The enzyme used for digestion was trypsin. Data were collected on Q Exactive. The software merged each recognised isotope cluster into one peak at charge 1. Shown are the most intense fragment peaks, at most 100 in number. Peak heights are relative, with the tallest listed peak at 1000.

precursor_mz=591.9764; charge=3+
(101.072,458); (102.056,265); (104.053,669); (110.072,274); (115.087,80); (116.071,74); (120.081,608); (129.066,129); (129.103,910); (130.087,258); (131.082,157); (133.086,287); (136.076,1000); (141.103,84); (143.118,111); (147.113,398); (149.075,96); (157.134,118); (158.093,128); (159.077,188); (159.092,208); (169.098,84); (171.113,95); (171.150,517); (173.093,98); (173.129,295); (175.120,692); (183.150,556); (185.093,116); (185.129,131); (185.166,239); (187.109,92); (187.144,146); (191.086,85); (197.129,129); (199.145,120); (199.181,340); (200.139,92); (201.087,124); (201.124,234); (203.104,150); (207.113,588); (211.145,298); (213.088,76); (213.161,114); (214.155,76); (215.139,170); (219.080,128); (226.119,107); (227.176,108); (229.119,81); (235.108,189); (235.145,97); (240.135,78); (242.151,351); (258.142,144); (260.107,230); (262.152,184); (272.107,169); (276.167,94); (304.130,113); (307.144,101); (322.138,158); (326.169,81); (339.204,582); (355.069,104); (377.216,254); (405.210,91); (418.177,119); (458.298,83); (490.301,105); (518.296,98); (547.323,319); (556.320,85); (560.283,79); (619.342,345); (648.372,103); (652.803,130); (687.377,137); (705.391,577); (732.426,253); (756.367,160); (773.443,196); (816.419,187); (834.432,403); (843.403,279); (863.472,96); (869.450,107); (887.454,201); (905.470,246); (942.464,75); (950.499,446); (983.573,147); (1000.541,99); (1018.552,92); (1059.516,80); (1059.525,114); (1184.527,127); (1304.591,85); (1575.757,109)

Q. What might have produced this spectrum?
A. ASMQPIQIAEGTGITTR - almost certain

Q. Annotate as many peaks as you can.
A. 175.120 y1, 104.053 imm. M, 339.204 internal QPI, 705.391 y7, 101.072 imm. Q, 834.432 y8, 547.323 y5, 102.056 imm. E, 377.216 y3, 905.470 y9, 887.454 y9-H2O, 159.077 b2, 816.419 y8-H2O, 272.107 b3-H2O, 756.367 b7, 131.082 a2, 687.377 y7-H2O, 158.093 y1-NH3, 418.177 b4, 869.450 b8, 490.301 y4, 648.372 y6, 1000.541 y10-H2O, 276.167 y2, 1018.552 y10

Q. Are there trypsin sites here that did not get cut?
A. There are none.

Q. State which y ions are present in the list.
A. y1, y2, y3, y4, y5, y6, y7, y8, y9 and y10.

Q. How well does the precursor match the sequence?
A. Calculated m/z 591.9770 implies an error of -1.0 ppm.